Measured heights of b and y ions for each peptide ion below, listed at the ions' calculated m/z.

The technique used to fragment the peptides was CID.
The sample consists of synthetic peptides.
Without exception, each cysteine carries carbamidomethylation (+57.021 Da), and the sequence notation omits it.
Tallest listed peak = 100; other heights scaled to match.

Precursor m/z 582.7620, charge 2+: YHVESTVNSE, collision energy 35
- 235.092 | 41 "y2",
- 301.130 | 10 "b2",
- 349.135 | 51 "y3",
- 400.198 | 10 "b3",
- 448.204 | 15 "y4",
- 465.719 | 13 "b8^2+",
- 509.235 | 87 "b9^2+",
- 529.241 | 41 "b4",
- 549.251 | 15 "y5",
- 616.273 | 15 "b5",
- 636.284 | 15 "y6",
- 717.320 | 13 "b6",
- 765.326 | 8 "y7",
- 816.389 | 100 "b7",
- 864.395 | 5 "y8",
- 930.432 | 72 "b8",
- 1017.464 | 36 "b9"

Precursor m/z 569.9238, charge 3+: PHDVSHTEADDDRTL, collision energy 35
- 235.119 | 53 "b2",
- 252.642 | 4 "y4^2+",
- 337.156 | 14 "b6^2+",
- 350.146 | 6 "b3",
- 387.680 | 22 "b7^2+",
- 389.251 | 16 "y3",
- 403.188 | 4 "y7^2+",
- 449.214 | 6 "b4",
- 452.201 | 51 "b8^2+",
- 487.720 | 31 "b9^2+",
- 504.278 | 73 "y4",
- 518.233 | 20 "y9^2+",
- 536.246 | 14 "b5",
- 545.233 | 22 "b10^2+",
- 586.763 | 14 "y10^2+",
- 602.747 | 41 "b11^2+",
- 619.305 | 27 "y5",
- 630.279 | 14 "y11^2+",
- 660.260 | 8 "b12^2+",
- 673.305 | 18 "b6",
- 679.813 | 24 "y12^2+",
- 734.332 | 29 "y6",
- 737.326 | 100 "y13^2+",
- 738.311 | 98 "b13^2+",
- 774.353 | 2 "b7",
- 788.835 | 2 "b14^2+",
- 805.369 | 82 "y7",
- 934.411 | 31 "y8",
- 1035.459 | 12 "y9"

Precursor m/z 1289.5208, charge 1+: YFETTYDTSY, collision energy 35
- 440.182 | 11 "b3",
- 485.188 | 3 "y4",
- 541.229 | 14 "b4",
- 642.277 | 23 "b5",
- 648.251 | 15 "y5",
- 749.299 | 17 "y6",
- 805.340 | 41 "b6",
- 850.346 | 21 "y7",
- 920.367 | 77 "b7",
- 979.389 | 17 "y8",
- 1021.415 | 97 "b8",
- 1108.447 | 100 "b9",
- 1126.458 | 3 "y9"

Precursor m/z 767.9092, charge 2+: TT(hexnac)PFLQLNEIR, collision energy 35
- 288.203 | 2 "y2",
- 406.182 | 7 "b2",
- 417.246 | 2 "y3",
- 531.289 | 4 "y4",
- 565.322 | 100 "y9^2+",
- 644.373 | 7 "y5",
- 717.385 | 2 "y10^2+",
- 772.431 | 3 "y6",
- 885.515 | 3 "y7",
- 1129.636 | 33 "y9"

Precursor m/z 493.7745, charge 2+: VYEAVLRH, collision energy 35
- 156.077 | 33 "y1",
- 262.669 | 1 "y4^2+",
- 263.139 | 41 "b2",
- 298.187 | 2 "y5^2+",
- 312.178 | 19 "y2",
- 362.709 | 21 "y6^2+",
- 392.182 | 18 "b3",
- 416.240 | 4 "b7^2+",
- 425.262 | 54 "y3",
- 444.240 | 68 "y7^2+",
- 463.219 | 29 "b4",
- 524.330 | 38 "y4",
- 562.287 | 11 "b5",
- 595.367 | 68 "y5",
- 675.371 | 4 "b6",
- 724.410 | 100 "y6",
- 831.472 | 74 "b7",
- 887.473 | 6 "y7"

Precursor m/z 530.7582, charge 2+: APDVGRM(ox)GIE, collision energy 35
- 169.097 | 7 "b2",
- 261.145 | 4 "y2",
- 284.124 | 41 "b3",
- 311.155 | 2 "y5^2+",
- 318.166 | 7 "y3",
- 339.666 | 3 "y6^2+",
- 372.179 | 1 "b7^2+",
- 383.193 | 22 "b4",
- 389.200 | 4 "y7^2+",
- 400.690 | 4 "b8^2+",
- 440.214 | 6 "b5",
- 446.713 | 17 "y8^2+",
- 457.232 | 100 "b9^2+",
- 465.201 | 32 "y4",
- 495.240 | 82 "y9^2+",
- 596.315 | 9 "b6",
- 621.302 | 7 "y5",
- 678.324 | 84 "y6",
- 743.350 | 9 "b7",
- 777.392 | 43 "y7",
- 800.372 | 12 "b8",
- 892.419 | 34 "y8",
- 913.456 | 27 "b9"

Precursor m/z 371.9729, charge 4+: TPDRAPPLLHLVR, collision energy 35
- 262.669 | 4 "y4^2+",
- 271.140 | 3 "b5^2+",
- 274.187 | 1 "y2",
- 315.540 | 5 "y8^3+",
- 319.666 | 5 "b6^2+",
- 387.271 | 4 "y3",
- 391.252 | 3 "y10^3+",
- 424.279 | 11 "y7^2+",
- 424.735 | 8 "b8^2+",
- 429.595 | 19 "y11^3+",
- 461.945 | 100 "y12^3+",
- 472.806 | 5 "y8^2+",
- 481.277 | 2 "b9^2+",
- 524.330 | 3 "y4",
- 541.273 | 3 "b5"

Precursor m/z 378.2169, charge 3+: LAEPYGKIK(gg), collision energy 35
- 185.128 | 29 "b2",
- 187.624 | 2 "y2^2+",
- 251.671 | 3 "y3^2+",
- 261.156 | 14 "y1",
- 280.182 | 4 "y4^2+",
- 314.171 | 14 "b3",
- 361.713 | 5 "y5^2+",
- 410.240 | 100 "y6^2+",
- 411.224 | 5 "b4",
- 474.761 | 27 "y7^2+",
- 502.335 | 4 "y3",
- 510.280 | 56 "y8^2+",
- 559.356 | 11 "y4",
- 574.287 | 2 "b5",
- 722.420 | 2 "y5",
- 759.404 | 1 "b7",
- 819.472 | 2 "y6"

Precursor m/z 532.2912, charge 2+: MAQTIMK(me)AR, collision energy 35
- 175.119 | 21 "y1",
- 203.085 | 9 "b2",
- 246.156 | 12 "y2",
- 260.157 | 1 "y4^2+",
- 316.699 | 3 "y5^2+",
- 331.143 | 17 "b3",
- 367.223 | 14 "y6^2+",
- 388.267 | 22 "y3",
- 409.717 | 1 "b7^2+",
- 431.252 | 85 "y7^2+",
- 432.191 | 23 "b4",
- 445.235 | 4 "b8^2+",
- 466.771 | 78 "y8^2+",
- 519.307 | 82 "y4",
- 545.275 | 5 "b5",
- 632.391 | 60 "y5",
- 676.316 | 2 "b6",
- 733.439 | 100 "y6",
- 818.426 | 2 "b7",
- 861.497 | 37 "y7",
- 889.463 | 25 "b8",
- 932.535 | 16 "y8"

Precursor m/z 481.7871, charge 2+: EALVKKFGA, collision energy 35
- 201.087 | 11 "b2",
- 211.624 | 1 "y4^2+",
- 294.145 | 4 "y3",
- 314.171 | 7 "b3",
- 325.205 | 4 "y6^2+",
- 381.747 | 30 "y7^2+",
- 413.239 | 3 "b4",
- 417.266 | 14 "y8^2+",
- 422.240 | 17 "y4",
- 437.263 | 100 "b8^2+",
- 550.335 | 25 "y5",
- 649.403 | 17 "y6",
- 669.429 | 2 "b6",
- 762.487 | 6 "y7",
- 873.519 | 1 "b8"

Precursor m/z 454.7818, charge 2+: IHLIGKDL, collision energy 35
- 239.163 | 3 "b4^2+",
- 247.129 | 8 "y2",
- 251.150 | 76 "b2",
- 331.721 | 1 "b6^2+",
- 364.234 | 42 "b3",
- 375.224 | 5 "y3",
- 389.235 | 30 "b7^2+",
- 398.240 | 64 "y7^2+",
- 432.245 | 29 "y4",
- 477.318 | 10 "b4",
- 534.340 | 5 "b5",
- 545.329 | 32 "y5",
- 658.413 | 100 "y6",
- 662.435 | 9 "b6",
- 777.462 | 2 "b7",
- 795.472 | 4 "y7"

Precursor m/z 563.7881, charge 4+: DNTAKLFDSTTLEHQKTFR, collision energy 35
- 331.125 | 2 "b3",
- 340.198 | 2 "y5^2+",
- 387.212 | 5 "y9^3+",
- 395.708 | 3 "b7^2+",
- 408.727 | 4 "y6^2+",
- 420.895 | 5 "y10^3+",
- 423.235 | 2 "y3",
- 449.905 | 11 "y11^3+",
- 453.222 | 4 "b8^2+",
- 473.249 | 10 "y7^2+",
- 488.248 | 13 "y12^3+",
- 496.738 | 4 "b9^2+",
- 525.255 | 4 "b14^3+",
- 529.791 | 10 "y8^2+",
- 530.257 | 22 "b5",
- 537.271 | 19 "y13^3+",
- 547.262 | 5 "b10^2+",
- 574.965 | 2 "y14^3+",
- 580.315 | 33 "y9^2+",
- 597.786 | 1 "b11^2+",
- 610.639 | 2 "b16^3+",
- 617.664 | 2 "y15^3+",
- 630.838 | 12 "y10^2+",
- 641.343 | 2 "y16^3+",
- 643.341 | 7 "b6",
- 644.322 | 5 "b17^3+",
- 654.328 | 1 "b12^2+",
- 674.354 | 24 "y11^2+",
- 675.025 | 19 "y17^3+",
- 679.389 | 100 "y5",
- 693.344 | 1 "b18^3+",
- 718.849 | 1 "b13^2+",
- 731.868 | 39 "y12^2+",
- 787.378 | 3 "b14^2+",
- 790.409 | 3 "b7",
- 805.402 | 8 "y13^2+",
- 816.448 | 1 "y6",
- 861.944 | 4 "y14^2+",
- 905.436 | 2 "b8"

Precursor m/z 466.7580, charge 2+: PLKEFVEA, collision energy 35
- 211.144 | 8 "b2",
- 219.098 | 11 "y2",
- 318.166 | 3 "y3",
- 339.239 | 6 "b3",
- 357.713 | 8 "b6^2+",
- 422.234 | 100 "b7^2+",
- 594.277 | 1 "y5",
- 615.350 | 8 "b5",
- 714.419 | 52 "b6",
- 722.372 | 34 "y6",
- 835.456 | 10 "y7",
- 843.461 | 5 "b7"